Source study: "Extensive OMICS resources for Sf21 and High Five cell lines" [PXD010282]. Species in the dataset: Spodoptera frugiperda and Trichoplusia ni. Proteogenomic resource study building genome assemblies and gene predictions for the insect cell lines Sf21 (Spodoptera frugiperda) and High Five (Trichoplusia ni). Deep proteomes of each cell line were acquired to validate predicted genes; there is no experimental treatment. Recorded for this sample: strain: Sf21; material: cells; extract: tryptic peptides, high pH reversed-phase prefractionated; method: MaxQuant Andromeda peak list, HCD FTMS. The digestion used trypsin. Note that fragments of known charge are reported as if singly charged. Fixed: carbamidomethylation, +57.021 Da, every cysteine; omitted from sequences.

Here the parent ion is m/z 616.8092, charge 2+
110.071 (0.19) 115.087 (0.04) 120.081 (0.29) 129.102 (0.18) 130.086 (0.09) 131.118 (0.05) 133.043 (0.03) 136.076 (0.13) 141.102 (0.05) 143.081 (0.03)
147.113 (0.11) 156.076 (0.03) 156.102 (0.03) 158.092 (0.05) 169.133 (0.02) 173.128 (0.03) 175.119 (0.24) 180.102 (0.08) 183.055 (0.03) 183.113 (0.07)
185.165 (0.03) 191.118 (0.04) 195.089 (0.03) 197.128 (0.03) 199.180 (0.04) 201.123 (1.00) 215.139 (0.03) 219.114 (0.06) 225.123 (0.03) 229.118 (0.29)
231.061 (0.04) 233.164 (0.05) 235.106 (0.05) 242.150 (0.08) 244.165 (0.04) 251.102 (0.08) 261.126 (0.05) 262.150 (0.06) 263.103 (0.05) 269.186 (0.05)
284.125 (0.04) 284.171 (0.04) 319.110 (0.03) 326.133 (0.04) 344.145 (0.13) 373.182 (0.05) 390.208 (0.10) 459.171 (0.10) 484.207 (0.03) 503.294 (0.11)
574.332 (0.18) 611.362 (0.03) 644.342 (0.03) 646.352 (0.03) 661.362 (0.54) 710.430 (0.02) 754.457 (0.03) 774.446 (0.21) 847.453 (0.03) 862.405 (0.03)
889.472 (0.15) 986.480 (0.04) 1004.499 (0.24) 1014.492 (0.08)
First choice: DLDDLSAIQSR
Assignment confidence: very high, 99%
PTMs: none | Molecular formula: C50H85N15O21 | Precursor error: -0.5 ppm | Cleavages seen: 9 of 10 | Residues the ladder does not order: D1-L2
Assignments: 158.09 = y1-NH3; 175.12 = y1; 201.12 = a2; 229.12 = b2; 231.06 = int DD; 242.15 = int IQ; 262.15 = y2; 326.13 = b3-H2O; 344.15 = b3; 373.18 = y3-NH3; 390.21 = y3; 459.17 = b4; 503.29 = y4; 574.33 = y5; 661.36 = y6; 774.45 = y7; 889.47 = y8; 986.48 = y9-H2O; 1004.50 = y9